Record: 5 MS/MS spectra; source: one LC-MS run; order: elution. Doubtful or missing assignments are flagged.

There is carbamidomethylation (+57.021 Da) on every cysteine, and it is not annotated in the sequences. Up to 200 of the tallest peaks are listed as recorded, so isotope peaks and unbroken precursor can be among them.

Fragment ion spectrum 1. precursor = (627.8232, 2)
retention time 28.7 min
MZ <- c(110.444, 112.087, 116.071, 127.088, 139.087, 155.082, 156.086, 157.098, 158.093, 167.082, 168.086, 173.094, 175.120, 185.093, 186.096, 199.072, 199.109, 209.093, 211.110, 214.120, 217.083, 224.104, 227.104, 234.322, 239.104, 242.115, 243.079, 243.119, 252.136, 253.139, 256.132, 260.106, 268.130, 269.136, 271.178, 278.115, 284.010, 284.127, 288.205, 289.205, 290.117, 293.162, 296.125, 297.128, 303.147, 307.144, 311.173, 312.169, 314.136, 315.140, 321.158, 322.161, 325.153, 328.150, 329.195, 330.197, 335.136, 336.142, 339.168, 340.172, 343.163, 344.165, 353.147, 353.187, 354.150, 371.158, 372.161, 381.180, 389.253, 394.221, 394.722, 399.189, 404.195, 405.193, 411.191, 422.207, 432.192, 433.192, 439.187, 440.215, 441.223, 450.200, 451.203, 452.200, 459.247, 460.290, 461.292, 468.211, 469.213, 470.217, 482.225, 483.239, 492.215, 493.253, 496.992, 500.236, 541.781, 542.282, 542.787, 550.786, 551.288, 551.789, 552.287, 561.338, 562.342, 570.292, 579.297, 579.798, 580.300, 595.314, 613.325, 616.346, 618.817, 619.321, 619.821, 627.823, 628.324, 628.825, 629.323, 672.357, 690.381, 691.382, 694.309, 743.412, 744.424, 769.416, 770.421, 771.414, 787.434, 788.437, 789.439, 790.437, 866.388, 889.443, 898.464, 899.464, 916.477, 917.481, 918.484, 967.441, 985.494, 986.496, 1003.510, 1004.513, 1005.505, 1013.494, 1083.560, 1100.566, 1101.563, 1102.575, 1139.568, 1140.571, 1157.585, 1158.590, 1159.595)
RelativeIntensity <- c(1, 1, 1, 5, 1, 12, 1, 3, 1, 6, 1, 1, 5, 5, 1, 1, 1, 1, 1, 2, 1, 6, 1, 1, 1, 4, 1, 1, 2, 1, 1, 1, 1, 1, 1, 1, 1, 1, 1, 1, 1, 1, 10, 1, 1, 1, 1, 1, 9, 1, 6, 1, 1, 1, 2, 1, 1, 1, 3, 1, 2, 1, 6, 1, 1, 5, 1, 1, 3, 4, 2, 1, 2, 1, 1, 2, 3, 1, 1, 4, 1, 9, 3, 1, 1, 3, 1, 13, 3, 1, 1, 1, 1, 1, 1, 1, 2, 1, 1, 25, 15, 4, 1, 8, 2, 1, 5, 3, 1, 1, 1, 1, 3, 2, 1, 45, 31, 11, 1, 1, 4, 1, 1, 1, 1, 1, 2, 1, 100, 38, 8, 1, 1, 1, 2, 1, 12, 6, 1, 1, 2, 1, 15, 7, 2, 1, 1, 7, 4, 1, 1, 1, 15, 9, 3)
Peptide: PGPSEPETATLR
Confidence: 99%
Peak labels: y7+ 787.434 | precursor++ 627.823 | y7+ 13C 788.437 | precursor++ 13C 628.324 | y10++ 550.786 | y10++ 13C 551.288 | y11+ 1157.585 | y9+ 1003.510 | b5+ 468.211 | y8+ 916.477 | b2+ 155.082 | precursor++ 13C2 628.825 | internal PSE-H2O 296.125 | y11+ 13C 1158.590 | internal PSE 314.136 | b5-H2O+ 450.200 | y7+ 13C2 789.439 | y5+ 561.338 | y9+ 13C 1004.513 | y10+ 1100.566 | internal PS-H2O 167.082 | internal GPS-H2O 224.104 | b4-H2O+ 321.158 | y8+ 13C 917.481 | internal GPSE 371.158 | y11++ 579.297 | y1+ 175.120 | internal PS 185.093 | a2+ 127.088 | y10+ 13C 1101.563 | y6+ 690.381 | internal GPS 242.115 | y7++ 394.221 | y10++ 13C2 551.789 | a5+ 440.215 | y11++ 13C 579.798 | b4+ 339.168 | b5+ 13C 469.213 | b5-H2O+ 13C 451.203 | internal PS-CO 157.098 | y3+ 389.253 | precursor-H2O++ 618.817 | y11+ 13C2 1159.595 | y4+ 460.290 | y9-H2O+ 985.494 | precursor-H2O++ 13C 619.321 | y10-H2O++ 541.781 | y7++ 13C 394.722 | b3+ 252.136 | y8-H2O+ 898.464 | y5+ 13C 562.342 | y10-H2O++ 13C 542.282 | y9-H2O++ 493.253 | y2+ 288.205 | y6+ 13C 691.382 | y8+ 13C2 918.484 | y11-H2O++ 570.292 | internal SE 217.083 | y9-H2O+ 13C 986.496 | internal PSE 13C 315.140 | y11++ 13C2 580.300 | internal PSE-H2O 13C 297.128 | internal EP 227.104 | precursor-H2O++ 13C2 619.821 | precursor++ 13C3 629.323 | y10+ 13C2 1102.575 | a4+ 311.173 | internal SE-H2O 199.072 | b7+ 694.309 | internal EP-H2O 209.093 | a5+ 13C 441.223 | b2+ 13C 156.086 | internal GPSE 13C 372.161 | b4-H2O+ 13C 322.161 | b5+ 13C2 470.217 | b4+ 13C 340.172 | y11-H2O+ 1139.568 | y7+ 13C3 790.437 | y8-H2O+ 13C 899.464 | y2-NH3+ 271.178 | b9+ 866.388 | internal PETATL 613.325 | y4+ 13C 461.292 | y1-NH3+ 158.093 | internal PETA 399.189 | b10+ 967.441 | y11-H2O+ 13C 1140.571 | internal EP-CO 199.109 | internal PETAT 500.236 | internal PS-H2O 13C 168.086 | internal PSEP 411.191 | internal PET 328.150 | y10++ 13C3 552.287 | y10-H2O++ 13C2 542.787 | y2+ 13C 289.205 | internal TA 173.094 | internal PS 13C 186.096 | internal GPS 13C 243.119 | imm. R-NH3 112.087 | b3+ 13C 253.139

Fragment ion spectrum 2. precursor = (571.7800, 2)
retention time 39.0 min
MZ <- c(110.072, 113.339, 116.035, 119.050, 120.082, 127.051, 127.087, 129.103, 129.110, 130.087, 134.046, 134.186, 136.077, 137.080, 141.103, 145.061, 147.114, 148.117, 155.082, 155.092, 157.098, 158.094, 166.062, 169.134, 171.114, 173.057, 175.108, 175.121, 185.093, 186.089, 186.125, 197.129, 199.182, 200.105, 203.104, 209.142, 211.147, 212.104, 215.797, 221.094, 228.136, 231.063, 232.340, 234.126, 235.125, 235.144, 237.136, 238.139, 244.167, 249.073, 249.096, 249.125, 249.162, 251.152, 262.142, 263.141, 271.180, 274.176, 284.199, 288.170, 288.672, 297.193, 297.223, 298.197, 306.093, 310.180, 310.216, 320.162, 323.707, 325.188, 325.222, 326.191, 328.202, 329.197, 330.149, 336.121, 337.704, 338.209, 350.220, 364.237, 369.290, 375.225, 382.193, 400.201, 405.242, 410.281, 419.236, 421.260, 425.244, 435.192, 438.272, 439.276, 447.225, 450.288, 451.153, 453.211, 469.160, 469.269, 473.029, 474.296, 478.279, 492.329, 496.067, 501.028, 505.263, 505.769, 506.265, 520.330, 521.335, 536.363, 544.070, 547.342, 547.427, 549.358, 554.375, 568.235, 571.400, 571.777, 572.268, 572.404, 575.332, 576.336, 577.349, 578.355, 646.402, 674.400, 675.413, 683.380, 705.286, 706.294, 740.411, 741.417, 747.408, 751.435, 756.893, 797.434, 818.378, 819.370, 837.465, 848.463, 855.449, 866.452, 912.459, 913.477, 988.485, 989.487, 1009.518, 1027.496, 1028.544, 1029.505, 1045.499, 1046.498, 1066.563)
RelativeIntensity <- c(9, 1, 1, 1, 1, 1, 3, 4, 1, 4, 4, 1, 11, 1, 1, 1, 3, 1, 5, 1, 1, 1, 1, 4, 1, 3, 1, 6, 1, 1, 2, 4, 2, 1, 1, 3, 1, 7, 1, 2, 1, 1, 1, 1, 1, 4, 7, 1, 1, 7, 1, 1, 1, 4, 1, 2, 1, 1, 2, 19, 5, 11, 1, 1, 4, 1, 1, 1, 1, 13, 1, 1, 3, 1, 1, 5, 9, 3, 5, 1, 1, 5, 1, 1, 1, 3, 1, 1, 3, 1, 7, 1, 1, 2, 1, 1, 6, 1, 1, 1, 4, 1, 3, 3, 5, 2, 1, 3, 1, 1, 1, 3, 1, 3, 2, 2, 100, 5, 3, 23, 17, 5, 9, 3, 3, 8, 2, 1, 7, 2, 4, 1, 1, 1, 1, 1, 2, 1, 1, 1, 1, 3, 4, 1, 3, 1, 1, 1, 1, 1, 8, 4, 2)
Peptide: PGGIIHVYGDD
Confidence: 99%
Peak labels: b6++ 288.170 | b6+ 575.332 | b4+ 325.188 | a4+ 297.193 | imm. Y 136.077 | b7++ 337.704 | imm. H 110.072 | y10+ 1045.499 | b7+ 674.400 | b5+ 438.272 | y6+ 705.286 | y2+ 249.073 | b3+ 212.104 | internal HV 237.136 | y4+ 469.160 | internal YGD 336.121 | b10++ 505.263 | b6++ 13C 288.672 | b2+ 155.082 | internal IHV 350.220 | precursor++ 571.777 | b6+ 13C 576.336 | y1+ 134.046 | internal VY-CO 235.144 | y10+ 13C 1046.498 | y3+ 306.093 | internal IH 251.152 | a6+ 547.342 | a7+ 646.402 | a2+ 127.087 | internal HV-CO 209.142 | internal GD 173.057 | b7++ 13C 338.209 | y9+ 988.485 | a5+ 410.281 | y6+ 13C 706.294 | b10++ 13C 505.769 | internal GII 284.199 | internal VY 263.141 | y7+ 818.378 | y5+ 568.235 | internal YG 221.094 | b4+ 13C 326.191 | y9+ 13C 989.487 | internal IIH 364.237 | internal HVY 400.201 | b10+ 1009.518 | b8+ 837.465 | b8++ 419.236 | a4+ 13C 298.197 | internal GGI 228.136 | internal GI 171.114 | y10-H2O+ 1027.496 | internal GIIH 421.260 | b5+ 13C 439.276 | internal GD-CO 145.061 | y2-H2O+ 231.063 | internal VYGD 435.192 | internal VYG 320.162 | internal HV 13C 238.139 | imm. Y 13C 137.080 | y4-H2O+ 451.153 | y1-H2O+ 116.035

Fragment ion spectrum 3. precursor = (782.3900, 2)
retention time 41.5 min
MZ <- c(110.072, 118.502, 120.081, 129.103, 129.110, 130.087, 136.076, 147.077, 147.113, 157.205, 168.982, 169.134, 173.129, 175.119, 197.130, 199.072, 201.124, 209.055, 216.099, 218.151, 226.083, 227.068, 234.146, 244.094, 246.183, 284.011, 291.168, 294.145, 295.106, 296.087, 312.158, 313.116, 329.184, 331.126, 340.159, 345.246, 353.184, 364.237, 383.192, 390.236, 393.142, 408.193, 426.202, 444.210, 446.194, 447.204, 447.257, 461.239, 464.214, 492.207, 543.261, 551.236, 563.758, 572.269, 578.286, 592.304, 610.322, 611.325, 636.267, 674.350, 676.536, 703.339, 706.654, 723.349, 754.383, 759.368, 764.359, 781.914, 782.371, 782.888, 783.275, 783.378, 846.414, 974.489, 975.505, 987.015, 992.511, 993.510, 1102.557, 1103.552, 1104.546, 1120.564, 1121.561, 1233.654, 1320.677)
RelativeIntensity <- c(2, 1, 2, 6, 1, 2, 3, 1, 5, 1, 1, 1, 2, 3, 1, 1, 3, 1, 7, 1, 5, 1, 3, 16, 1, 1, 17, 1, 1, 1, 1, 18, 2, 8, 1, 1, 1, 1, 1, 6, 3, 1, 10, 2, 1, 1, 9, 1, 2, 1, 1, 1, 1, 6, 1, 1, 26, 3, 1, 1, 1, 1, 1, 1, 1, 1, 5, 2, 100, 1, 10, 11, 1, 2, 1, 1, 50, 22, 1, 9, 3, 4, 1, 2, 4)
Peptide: NESLQPLGDYGVGSK
Confidence: 99%
Peak labels: y10+ 992.511 | y6+ 610.322 | y10+ 13C 993.510 | b3-H2O+ 313.116 | y3+ 291.168 | b2+ 244.094 | b4-H2O+ 426.202 | y5+ 447.257 | b3+ 331.126 | a2+ 216.099 | y1-H2O+ 129.103 | b5+ 572.269 | y4+ 390.236 | b2-H2O+ 226.083 | y1+ 147.113 | y8-H2O+ 764.359 | y13+ 1320.677 | y11+ 1120.564 | y6+ 13C 611.325 | internal SL 201.124 | internal GDYG 393.142 | imm. Y 136.076 | y2+ 234.146 | y12+ 1233.654 | internal SLQ 329.184 | b4+ 444.210 | y1-NH3+ 130.087 | internal SL-CO 173.129 | y11-H2O+ 1102.557 | y11+ 13C 1121.561 | internal PLGD 383.192 | b2-NH3+ 227.068

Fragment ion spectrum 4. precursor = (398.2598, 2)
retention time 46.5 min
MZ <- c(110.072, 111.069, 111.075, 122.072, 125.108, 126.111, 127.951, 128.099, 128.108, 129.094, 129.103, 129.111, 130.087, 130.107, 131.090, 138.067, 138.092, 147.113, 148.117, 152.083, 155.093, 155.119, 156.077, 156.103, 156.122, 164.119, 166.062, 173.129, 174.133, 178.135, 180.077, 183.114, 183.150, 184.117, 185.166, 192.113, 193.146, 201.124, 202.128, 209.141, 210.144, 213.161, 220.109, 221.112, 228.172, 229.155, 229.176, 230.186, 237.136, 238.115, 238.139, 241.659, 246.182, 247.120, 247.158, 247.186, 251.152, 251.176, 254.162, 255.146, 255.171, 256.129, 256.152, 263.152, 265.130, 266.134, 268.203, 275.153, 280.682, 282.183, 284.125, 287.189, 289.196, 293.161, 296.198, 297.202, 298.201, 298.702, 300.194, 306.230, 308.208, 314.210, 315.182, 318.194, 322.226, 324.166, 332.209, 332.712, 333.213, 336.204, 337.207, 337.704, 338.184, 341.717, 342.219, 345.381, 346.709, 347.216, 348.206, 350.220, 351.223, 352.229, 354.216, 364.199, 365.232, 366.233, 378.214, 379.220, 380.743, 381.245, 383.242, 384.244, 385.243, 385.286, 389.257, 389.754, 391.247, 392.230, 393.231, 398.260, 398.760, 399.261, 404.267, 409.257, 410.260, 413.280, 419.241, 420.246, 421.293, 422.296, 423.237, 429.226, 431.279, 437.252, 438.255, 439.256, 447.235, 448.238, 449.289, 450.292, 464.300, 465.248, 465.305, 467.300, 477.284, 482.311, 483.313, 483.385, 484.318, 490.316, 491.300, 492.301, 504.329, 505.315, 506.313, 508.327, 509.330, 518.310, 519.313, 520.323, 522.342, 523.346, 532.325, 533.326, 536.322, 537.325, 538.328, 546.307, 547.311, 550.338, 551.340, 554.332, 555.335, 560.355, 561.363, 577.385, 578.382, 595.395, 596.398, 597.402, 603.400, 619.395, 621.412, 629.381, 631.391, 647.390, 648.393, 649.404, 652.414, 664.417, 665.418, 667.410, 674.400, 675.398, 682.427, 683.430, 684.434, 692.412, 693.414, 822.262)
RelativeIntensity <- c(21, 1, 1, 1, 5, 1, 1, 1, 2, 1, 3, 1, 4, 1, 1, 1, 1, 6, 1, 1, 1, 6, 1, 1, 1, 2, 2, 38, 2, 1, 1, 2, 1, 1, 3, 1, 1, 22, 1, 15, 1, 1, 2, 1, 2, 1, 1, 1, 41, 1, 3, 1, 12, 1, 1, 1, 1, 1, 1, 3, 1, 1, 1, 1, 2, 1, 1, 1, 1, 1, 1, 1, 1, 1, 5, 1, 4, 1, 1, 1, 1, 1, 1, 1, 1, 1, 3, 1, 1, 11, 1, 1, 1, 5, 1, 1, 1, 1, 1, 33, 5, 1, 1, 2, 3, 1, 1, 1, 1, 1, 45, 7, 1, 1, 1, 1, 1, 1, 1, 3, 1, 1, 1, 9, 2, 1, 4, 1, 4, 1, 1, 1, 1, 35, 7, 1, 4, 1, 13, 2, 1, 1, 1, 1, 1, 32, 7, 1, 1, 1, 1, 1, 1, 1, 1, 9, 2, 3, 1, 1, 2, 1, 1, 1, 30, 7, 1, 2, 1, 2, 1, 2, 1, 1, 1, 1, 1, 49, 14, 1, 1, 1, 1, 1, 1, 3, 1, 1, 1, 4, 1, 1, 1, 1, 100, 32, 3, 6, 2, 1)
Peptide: LSIVHVK
Confidence: 50%
Runners-up: LSLVHVK [50%]
Peak labels, assuming the first: y6+ 682.427 | y5+ 595.395 | y3+ 383.242 | internal VH 237.136 | a2+ 173.129 | internal SIVH 437.252 | internal IVH 350.220 | y4+ 482.311 | y6+ 13C 683.430 | b2+ 201.124 | imm. H 110.072 | internal VH-CO 209.141 | y5+ 13C 596.398 | internal IVHV 449.289 | y2+ 246.182 | internal VHV 336.204 | y3+ 13C 384.244 | y4+ 13C 483.313 | internal SIVH 13C 438.255 | y1+ 147.113 | b3-H2O+ 296.198 | internal IVH 13C 351.223 | y6++ 341.717 | y5++ 298.201 | y1-NH3+ 130.087 | y6-H2O+ 664.417 | y1-H2O+ 129.103 | internal VH 13C 238.139 | y3-H2O+ 365.232 | precursor++ 398.260 | y6+ 13C2 684.434 | internal IV-CO 185.166 | b5+ 550.338 | b2-H2O+ 183.114 | internal IVHV 13C 450.292 | a2+ 13C 174.133 | y2-H2O+ 228.172 | a5+ 522.342 | b2+ 13C 202.128 | y6++ 13C 342.219 | internal VHV 13C 337.207 | precursor++ 13C 398.760 | y5++ 13C 298.702 | y6-H2O+ 13C 665.418 | internal VH-CO 13C 210.144 | internal SIV 300.194 | b3+ 314.210 | y4-H2O+ 464.300 | y2+ 13C 247.186 | precursor-H2O++ 389.257 | y5+ 13C2 597.402 | imm. H 13C 111.075 | b3-H2O+ 13C 297.202 | b5-H2O+ 532.325 | internal IV 213.161 | b5+ 13C 551.340 | y4++ 241.659 | b4+ 413.280 | internal SIV-H2O 282.183 | y3-H2O+ 13C 366.233 | b6-H2O+ 631.391 | internal SIVH 13C2 439.256 | a5+ 13C 523.346 | y4+ 13C2 484.318 | y2-NH3+ 229.155 | precursor++ 13C2 399.261 | b5-H2O+ 13C 533.326 | y4-H2O+ 13C 465.305 | y1+ 13C 148.117 | y2-H2O+ 13C 229.176 | internal IVH 13C2 352.229 | y1-H2O+ 13C 130.107 | b2-H2O+ 13C 184.117 | y1-NH3+ 13C 131.090

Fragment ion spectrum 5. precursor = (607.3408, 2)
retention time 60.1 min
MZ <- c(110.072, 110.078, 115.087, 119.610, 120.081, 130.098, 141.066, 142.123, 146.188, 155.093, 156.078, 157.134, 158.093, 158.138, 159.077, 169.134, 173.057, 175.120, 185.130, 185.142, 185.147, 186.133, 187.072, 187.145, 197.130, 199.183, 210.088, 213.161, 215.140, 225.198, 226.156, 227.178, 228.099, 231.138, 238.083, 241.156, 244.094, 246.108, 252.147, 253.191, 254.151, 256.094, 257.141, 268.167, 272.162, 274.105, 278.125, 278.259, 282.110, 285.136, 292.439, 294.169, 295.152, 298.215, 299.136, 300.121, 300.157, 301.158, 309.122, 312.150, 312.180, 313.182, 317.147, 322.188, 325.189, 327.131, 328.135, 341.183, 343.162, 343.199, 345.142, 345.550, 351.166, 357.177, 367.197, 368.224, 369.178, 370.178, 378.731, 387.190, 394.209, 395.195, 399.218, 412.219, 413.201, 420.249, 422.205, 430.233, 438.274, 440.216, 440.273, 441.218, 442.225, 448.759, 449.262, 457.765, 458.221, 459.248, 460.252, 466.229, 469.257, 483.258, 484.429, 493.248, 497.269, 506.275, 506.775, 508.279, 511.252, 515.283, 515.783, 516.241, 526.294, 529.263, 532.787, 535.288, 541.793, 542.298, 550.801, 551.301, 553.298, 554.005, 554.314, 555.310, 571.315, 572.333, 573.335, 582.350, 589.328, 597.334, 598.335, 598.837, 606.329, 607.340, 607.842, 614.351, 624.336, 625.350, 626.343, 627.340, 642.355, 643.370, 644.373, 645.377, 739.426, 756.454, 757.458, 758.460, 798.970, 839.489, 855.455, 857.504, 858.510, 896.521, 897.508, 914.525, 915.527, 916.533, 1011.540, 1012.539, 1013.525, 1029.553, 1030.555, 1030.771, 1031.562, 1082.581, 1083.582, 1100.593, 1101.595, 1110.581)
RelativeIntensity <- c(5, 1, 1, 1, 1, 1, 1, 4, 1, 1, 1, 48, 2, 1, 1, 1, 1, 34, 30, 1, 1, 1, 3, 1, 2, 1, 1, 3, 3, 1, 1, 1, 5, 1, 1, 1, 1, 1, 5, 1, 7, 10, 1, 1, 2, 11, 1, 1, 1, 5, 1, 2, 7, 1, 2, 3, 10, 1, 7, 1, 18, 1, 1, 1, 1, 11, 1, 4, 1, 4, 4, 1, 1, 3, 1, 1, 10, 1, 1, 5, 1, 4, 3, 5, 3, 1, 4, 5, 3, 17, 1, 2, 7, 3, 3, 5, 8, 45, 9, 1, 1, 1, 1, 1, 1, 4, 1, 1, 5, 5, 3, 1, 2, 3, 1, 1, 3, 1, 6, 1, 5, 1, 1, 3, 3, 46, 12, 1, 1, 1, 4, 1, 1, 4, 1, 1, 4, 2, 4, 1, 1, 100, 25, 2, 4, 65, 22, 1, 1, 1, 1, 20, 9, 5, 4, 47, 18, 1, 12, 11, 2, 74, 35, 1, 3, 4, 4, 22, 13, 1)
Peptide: LADGTLAIFHR
Confidence: 99%
Peak labels: y5+ 643.370 | y9+ 1029.553 | y6+ 756.454 | a2+ 157.134 | y8+ 914.525 | y4+ 572.333 | y3+ 459.248 | y9+ 13C 1030.555 | y1+ 175.120 | b2+ 185.130 | y5+ 13C 644.373 | y10+ 1100.593 | y6+ 13C 757.458 | y7+ 857.504 | y2+ 312.180 | y8+ 13C 915.527 | b5-H2O+ 440.216 | y10+ 13C 1101.595 | y9-H2O+ 1011.540 | y4+ 13C 573.335 | internal DGT 274.105 | y9-H2O+ 13C 1012.539 | b3+ 300.157 | internal DGT-H2O 256.094 | y3+ 13C 460.252 | y7+ 13C 858.510 | b5+ 458.221 | y2-NH3+ 295.152 | y3-NH3+ 442.225 | y10++ 550.801 | y8-H2O+ 896.521 | internal FH 285.136 | y9++ 515.283 | b6-H2O+ 553.298 | y8++ 457.765 | imm. H 110.072 | a5+ 430.233 | internal DGTL 387.190 | precursor++ 607.340 | internal ADGT 345.142 | internal GTLA 343.199 | b7-H2O+ 624.336 | y10-H2O+ 1082.581 | y9-H2O++ 506.275 | y5-NH3+ 626.343 | y6-NH3+ 739.426 | y8-NH3+ 897.508 | precursor-H2O++ 598.335 | y10-H2O+ 13C 1083.582 | y4-NH3+ 555.310 | internal AD 187.072 | y9+ 13C2 1031.562 | y10-H2O++ 541.793 | b6+ 571.315 | y8-H2O++ 448.759 | y9++ 13C 515.783 | b4+ 357.177 | y8-H2O++ 13C 449.262 | internal TL 215.140 | internal TL-H2O 197.130 | y1-NH3+ 158.093 | b5-H2O+ 13C 441.218 | y2-H2O+ 294.169 | y5+ 13C2 645.377 | a3+ 272.162 | y6+ 13C2 758.460 | y7-H2O++ 420.249 | internal GT 159.077 | y10++ 13C 551.301 | internal ADG 244.094 | a2+ 13C 158.138 | y5++ 322.188 | y6++ 378.731 | b2+ 13C 186.133 | y8+ 13C2 916.533 | internal TL-CO 187.145 | a7+ 614.351 | b7+ 642.355 | precursor-H2O++ 13C 598.837 | internal GT-H2O 141.066 | precursor++ 13C 607.842 | y10-H2O++ 13C 542.298 | internal DG 173.057 | internal LAI 298.215 | y7-H2O+ 839.489 | b3+ 13C 301.158 | internal AIFH 469.257 | y9-H2O++ 13C 506.775 | y2+ 13C 313.182 | internal FH-CO 257.141 | imm. F 120.081

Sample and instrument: organism=Homo sapiens. MS/MS fragmentation: HCD.